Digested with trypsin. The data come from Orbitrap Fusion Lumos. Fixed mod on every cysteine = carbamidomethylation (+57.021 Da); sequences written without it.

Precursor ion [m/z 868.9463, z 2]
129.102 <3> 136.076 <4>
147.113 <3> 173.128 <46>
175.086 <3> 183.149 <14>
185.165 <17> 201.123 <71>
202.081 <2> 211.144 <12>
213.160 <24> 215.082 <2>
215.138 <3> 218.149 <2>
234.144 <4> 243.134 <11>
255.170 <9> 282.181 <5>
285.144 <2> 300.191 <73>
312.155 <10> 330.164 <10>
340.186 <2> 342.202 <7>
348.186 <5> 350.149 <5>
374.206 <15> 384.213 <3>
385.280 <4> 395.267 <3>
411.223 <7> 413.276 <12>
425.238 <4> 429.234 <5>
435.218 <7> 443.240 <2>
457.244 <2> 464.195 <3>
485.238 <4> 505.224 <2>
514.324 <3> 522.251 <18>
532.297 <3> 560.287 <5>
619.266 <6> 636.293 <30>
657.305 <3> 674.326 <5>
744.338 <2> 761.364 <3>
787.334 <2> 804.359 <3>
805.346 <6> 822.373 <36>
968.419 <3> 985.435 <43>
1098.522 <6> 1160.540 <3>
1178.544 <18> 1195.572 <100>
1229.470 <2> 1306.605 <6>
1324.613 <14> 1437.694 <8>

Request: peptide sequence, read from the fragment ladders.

Precursor m/z 868.9463, charge 2+, neutral mass 1735.878 Da.

Series: y; read from: C-terminus; start: water plus a proton (19.018):
y1 147.113: +128.095 = K
y2 234.144: +87.031 = S
y3 348.186: +114.042 = N
y4 435.218: +87.032 = S
y5 522.251: +87.033 = S
y6 636.293: +114.042 = N
y7 822.373: +186.080 = W
y8 985.435: +163.062 = Y
y9 1098.522: +113.087 = L/I
y10 1195.572: +97.050 = P
y11 1324.613: +129.041 = E
y12 1437.694: +113.081 = L/I
From the end of the y ladder to the whole peptide (MH+): 299.19 = a stretch that the mass alone does not identify

b ladder as read from the N-terminus, with a proton (1.007) as the base:
b2 201.123: +200.116 = a gap that could be L/I + S, or T + V
b3 300.191: +99.068 = V
b4 413.276: +113.085 = L/I

Together the steps give (200.116 Da)VLEPLYWNSSNSK, with each open stretch written as its mass. I and L are not distinguished.

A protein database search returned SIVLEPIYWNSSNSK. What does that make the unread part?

200.116: SI, 200.116 by calculation
The peptide's calculated mass is 1735.878 Da.

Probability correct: 99%
Ions assigned: 129.10 is y1-H2O, 136.08 is Imm-Y, 147.11 is y1, 173.13 is a2, 183.15 is internal PI-CO, 185.17 is internal IV-CO, 201.12 is b2, 202.08 is internal NS, 211.14 is internal PI, 213.16 is internal IV, 215.14 is internal LE-CO, 234.14 is y2, 243.13 is internal LE, 282.18 is b3-H2O, 300.19 is b3, 340.19 is internal LEP, 342.20 is internal VLE, 348.19 is y3, 350.15 is internal YW, 374.21 is internal PIY, 385.28 is a4, 395.27 is b4-H2O, 413.28 is b4, 435.22 is y4, 464.20 is internal YWN, 505.22 is y5-NH3, 522.25 is y5, 560.29 is internal PIYW, 619.27 is y6-NH3, 636.29 is y6, 674.33 is internal PIYWN, 761.36 is internal PIYWNS, 804.36 is y7-H2O, 805.35 is y7-NH3, 822.37 is y7, 985.44 is y8, 1098.52 is y9, 1178.54 is y10-NH3, 1195.57 is y10, 1306.61 is y11-H2O, 1324.61 is y11, 1437.69 is y12